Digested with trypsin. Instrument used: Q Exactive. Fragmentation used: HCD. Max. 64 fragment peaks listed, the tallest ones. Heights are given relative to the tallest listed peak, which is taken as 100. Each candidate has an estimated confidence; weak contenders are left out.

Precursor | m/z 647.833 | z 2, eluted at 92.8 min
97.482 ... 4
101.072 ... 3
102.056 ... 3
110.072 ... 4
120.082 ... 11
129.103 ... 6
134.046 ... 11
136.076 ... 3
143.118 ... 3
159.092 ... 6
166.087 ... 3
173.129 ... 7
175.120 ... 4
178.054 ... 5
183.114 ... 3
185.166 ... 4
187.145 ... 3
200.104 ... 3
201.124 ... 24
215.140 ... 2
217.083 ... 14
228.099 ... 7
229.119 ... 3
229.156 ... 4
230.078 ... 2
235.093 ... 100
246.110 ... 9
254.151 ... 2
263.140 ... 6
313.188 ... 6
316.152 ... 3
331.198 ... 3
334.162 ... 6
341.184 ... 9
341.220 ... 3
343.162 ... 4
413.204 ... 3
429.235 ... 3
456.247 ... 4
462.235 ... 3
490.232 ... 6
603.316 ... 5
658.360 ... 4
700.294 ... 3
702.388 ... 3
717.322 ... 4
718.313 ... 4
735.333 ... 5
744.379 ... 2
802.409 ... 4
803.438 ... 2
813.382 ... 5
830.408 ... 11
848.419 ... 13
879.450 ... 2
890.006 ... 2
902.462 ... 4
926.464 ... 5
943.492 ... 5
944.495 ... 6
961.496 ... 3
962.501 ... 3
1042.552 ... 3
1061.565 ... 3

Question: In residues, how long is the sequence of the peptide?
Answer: 12 residues long.

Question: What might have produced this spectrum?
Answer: SGTIFDNILVTD
Estimated confidence: high, 99%

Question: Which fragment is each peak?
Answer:
- 235.093: y2+
- 201.124: internal-VT
- 217.083: y2-H2O+
- 848.419: b8+
- 830.408: b8-H2O+
- 120.082: F immonium
- 134.046: y1+
- 341.184: b4-H2O+
- 246.110: b3+
- 173.129: internal-VT-CO
- 228.099: b3-H2O+
- 490.232: internal-IFDN
- 334.162: y3+
- 943.492: b9-H2O+
- 735.333: b7+
- 718.313: b7-NH3+
- 343.162: internal-DNI
- 456.247: internal-DNIL
- 717.322: b7-H2O+
- 187.145: internal-TI-CO
- 183.114: internal-VT-H2O
- 962.501: b9+ iso1
- 1042.552: b10-H2O+
- 316.152: y3-H2O+
- 961.496: b9+
- 341.220: internal-NIL
- 429.235: y4-H2O+
- 215.140: internal-TI
- 230.078: internal-DN

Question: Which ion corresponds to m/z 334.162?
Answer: Ion y3+ is the peak at m/z 334.162: the last 3 residues (VTD), charge 1+.

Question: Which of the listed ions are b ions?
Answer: b3, b7, b8 and b9.

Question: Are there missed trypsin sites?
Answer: There are none.

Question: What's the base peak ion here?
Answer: Peak m/z 235.093 -> y2+: the last 2 residues (TD), charge 1+.